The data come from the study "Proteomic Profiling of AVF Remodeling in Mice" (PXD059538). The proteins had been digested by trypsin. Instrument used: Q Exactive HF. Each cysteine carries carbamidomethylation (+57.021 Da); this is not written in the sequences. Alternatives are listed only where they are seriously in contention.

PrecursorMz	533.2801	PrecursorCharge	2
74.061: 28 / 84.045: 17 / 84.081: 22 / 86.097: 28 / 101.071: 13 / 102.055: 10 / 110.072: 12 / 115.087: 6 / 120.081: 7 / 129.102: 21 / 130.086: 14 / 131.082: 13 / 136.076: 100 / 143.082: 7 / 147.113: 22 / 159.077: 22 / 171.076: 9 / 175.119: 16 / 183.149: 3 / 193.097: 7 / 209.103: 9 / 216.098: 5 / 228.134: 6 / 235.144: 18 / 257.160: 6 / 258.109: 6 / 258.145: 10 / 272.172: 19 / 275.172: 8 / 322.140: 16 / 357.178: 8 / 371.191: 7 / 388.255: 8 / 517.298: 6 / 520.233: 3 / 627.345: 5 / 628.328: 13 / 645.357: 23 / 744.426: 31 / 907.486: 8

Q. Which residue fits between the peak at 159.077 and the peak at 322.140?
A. Measured gap 163.063 versus residue mass 163.063: a match to tyrosine (Y).

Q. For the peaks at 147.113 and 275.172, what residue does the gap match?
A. The spacing of 128.059 matches glutamine (Q), whose residue mass is 128.059.

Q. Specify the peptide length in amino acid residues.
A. It contains 9 residues.

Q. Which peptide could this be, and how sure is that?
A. TGYVQELQK
P(correct): 99%

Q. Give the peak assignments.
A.
m/z 136.08: immonium Y
m/z 744.43: y6
m/z 86.10: immonium L/I
m/z 74.06: a1
m/z 645.36: y5
m/z 159.08: b2
m/z 84.08: immonium K-NH3
m/z 147.11: y1
m/z 129.10: y1-H2O
m/z 84.05: immonium E-H2O
m/z 322.14: b3
m/z 130.09: y1-NH3
m/z 131.08: a2
m/z 101.07: immonium Q
m/z 628.33: y5-NH3
m/z 258.15: y2-NH3
m/z 102.06: immonium E
m/z 275.17: y2
m/z 357.18: internal VQE
m/z 388.26: y3
m/z 907.49: y7
m/z 371.19: internal QEL
m/z 228.13: internal VQ
m/z 517.30: y4
m/z 258.11: internal QE
m/z 257.16: y2-H2O
m/z 627.35: y5-H2O

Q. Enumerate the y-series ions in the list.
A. y1, y2, y3, y4, y5, y6 and y7.

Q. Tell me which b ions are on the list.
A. b2 and b3.